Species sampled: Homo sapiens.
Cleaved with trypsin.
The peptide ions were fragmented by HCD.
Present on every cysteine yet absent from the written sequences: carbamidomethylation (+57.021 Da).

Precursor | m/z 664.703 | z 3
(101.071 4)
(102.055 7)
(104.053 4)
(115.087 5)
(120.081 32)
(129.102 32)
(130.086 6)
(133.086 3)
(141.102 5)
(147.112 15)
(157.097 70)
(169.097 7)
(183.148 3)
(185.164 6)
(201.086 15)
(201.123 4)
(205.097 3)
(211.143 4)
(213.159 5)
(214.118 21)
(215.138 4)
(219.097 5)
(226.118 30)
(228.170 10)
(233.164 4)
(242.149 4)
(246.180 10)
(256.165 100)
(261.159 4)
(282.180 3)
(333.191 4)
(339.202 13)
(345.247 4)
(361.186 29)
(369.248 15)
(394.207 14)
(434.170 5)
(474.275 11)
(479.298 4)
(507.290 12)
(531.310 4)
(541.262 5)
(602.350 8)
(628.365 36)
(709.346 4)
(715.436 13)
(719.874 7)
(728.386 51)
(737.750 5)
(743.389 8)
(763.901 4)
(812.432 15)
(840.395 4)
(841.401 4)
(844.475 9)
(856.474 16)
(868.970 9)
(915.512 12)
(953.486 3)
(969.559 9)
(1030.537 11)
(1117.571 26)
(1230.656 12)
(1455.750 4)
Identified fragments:
| m/z | ion |
|---|---|
| 147.112 | y1 +K |
| 246.180 | y2 +V |
| 345.247 | y3 +V |
| 602.350 | y5 +QE |
| 715.436 | y6 +L |
| 844.475 | y7 +E |
| 915.512 | y8 +A |
| 1030.537 | y9 +D |
| 1117.571 | y10 +S |
| 1230.656 | y11 +I |
| 728.386 | y13(2+) +PQ |
| 763.901 | y14(2+) +A |
| 812.432 | y15(2+) +P |
| 868.970 | y16(2+) +L |
| 157.097 | b1 +[Carbamyl]-L |
| 256.165 | b2 +V |
| 369.248 | b3 +L |
| 130.086 | y1-NH3 |
| 719.874 | y13-NH3(2+) |
| 129.102 | a1 |
| 228.170 | a2 |
| 141.102 | int PA-CO |
| 169.097 | int PA |
| 183.148 | int LP-CO |
| 185.164 | int VL-CO |
| 201.086 | int AE |
| 201.123 | int IS |
| 211.143 | int LP |
| 213.159 | int VL |
| 226.118 | int PQ |
| 242.149 | int QI |
| 282.180 | int LPA |
| 339.202 | int PQI |
| 394.207 | int PAPQ |
| 507.290 | int PAPQI |
| 541.262 | int PQISD |
| 101.071 | imm Q |
| 102.055 | imm E |
Top candidate: [Carbamyl]-LVLPAPQISDAELQEVVK (secure)
Mods: carbamylation on the N-terminus | Matched intensity: 71% | Cleavages seen: 15 of 17 | Source protein: Cell division cycle 5-like protein (CDC5L, Q99459) | Residues: 295-312 | Observed mass: 1991.087 Da | Stretches of unproven order: P6-Q7, Q14-E15